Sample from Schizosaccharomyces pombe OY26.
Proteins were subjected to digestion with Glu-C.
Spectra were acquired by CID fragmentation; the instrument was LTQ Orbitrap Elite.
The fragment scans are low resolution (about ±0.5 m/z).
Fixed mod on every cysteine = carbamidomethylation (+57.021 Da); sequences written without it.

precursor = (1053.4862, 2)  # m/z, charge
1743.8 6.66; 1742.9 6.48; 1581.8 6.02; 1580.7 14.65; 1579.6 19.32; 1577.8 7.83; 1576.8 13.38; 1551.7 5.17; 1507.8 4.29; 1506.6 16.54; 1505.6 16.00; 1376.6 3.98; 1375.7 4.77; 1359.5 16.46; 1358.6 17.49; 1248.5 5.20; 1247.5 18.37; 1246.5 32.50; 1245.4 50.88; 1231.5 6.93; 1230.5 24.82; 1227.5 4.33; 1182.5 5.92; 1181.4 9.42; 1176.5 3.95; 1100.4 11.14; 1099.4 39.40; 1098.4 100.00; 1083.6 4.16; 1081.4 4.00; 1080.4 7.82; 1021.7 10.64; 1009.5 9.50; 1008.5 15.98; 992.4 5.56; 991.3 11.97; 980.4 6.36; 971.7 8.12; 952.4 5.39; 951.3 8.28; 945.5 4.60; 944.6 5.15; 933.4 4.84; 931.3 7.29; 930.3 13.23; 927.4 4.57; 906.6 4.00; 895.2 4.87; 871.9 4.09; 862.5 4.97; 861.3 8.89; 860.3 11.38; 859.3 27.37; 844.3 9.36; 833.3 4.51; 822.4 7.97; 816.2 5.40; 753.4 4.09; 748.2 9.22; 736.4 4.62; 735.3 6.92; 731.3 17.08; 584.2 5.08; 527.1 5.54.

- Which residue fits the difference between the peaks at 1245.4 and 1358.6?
  Here the gap is 113.2, a match for leucine or isoleucine (L/I) with its residue mass of 113.1.

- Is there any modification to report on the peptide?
  Yes, it has oxidation on M9.

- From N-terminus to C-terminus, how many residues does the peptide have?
  19 residues in total.

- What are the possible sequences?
  ALNCAAFIM[Oxidation]PAAKGFYSEE
ID confidence: 0.99

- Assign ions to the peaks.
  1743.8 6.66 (?); 1742.9 6.48 (?); 1581.8 6.02 (?); 1580.7 14.65 (b15 13C); 1579.6 19.32 (b15); 1577.8 7.83 (y14 13C); 1576.8 13.38 (y14); 1551.7 5.17 (a15); 1507.8 4.29 (?); 1506.6 16.54 (y13 13C); 1505.6 16.00 (y13); 1376.6 3.98 (b13 13C); 1375.7 4.77 (b13); 1359.5 16.46 (y12 13C); 1358.6 17.49 (y12); 1248.5 5.20 (?); 1247.5 18.37 (?); 1246.5 32.50 (y11 13C); 1245.4 50.88 (y11); 1231.5 6.93 (b12-NH3 13C); 1230.5 24.82 (b12-NH3); 1227.5 4.33 (y11-H2O); 1182.5 5.92 (?); 1181.4 9.42 (?); 1176.5 3.95 (b11); 1100.4 11.14 (?); 1099.4 39.40 (y10 13C); 1098.4 100.00 (y10); 1083.6 4.16 (?); 1081.4 4.00 (?); 1080.4 7.82 (y10-H2O); 1021.7 10.64 (?); 1009.5 9.50 (b9 13C); 1008.5 15.98 (b9); 992.4 5.56 (b9-NH3 13C); 991.3 11.97 (b9-NH3); 980.4 6.36 (a9); 971.7 8.12 (?); 952.4 5.39 (?); 951.3 8.28 (?); 945.5 4.60 (?); 944.6 5.15 (?); 933.4 4.84 (?); 931.3 7.29 (y8 13C); 930.3 13.23 (y8); 927.4 4.57 (?); 906.6 4.00 (?); 895.2 4.87 (?); 871.9 4.09 (?); 862.5 4.97 (?); 861.3 8.89 (b8); 860.3 11.38 (y7 13C); 859.3 27.37 (y7); 844.3 9.36 (b8-NH3); 833.3 4.51 (a8); 822.4 7.97 (?); 816.2 5.40 (?); 753.4 4.09 (y13²⁺); 748.2 9.22 (b7); 736.4 4.62 (?); 735.3 6.92 (?); 731.3 17.08 (b7-NH3 or y6); 584.2 5.08 (b6-NH3); 527.1 5.54 (y4).

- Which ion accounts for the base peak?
  Assignment for m/z 1098.4: y10, i.e. the last 10 residues (PAAKGFYSEE), charge 1+.

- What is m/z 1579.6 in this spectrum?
  The ion b15 gives the peak at m/z 1579.6; it corresponds to the first 15 residues (ALNCAAFIMPAAKGF), charge 1+.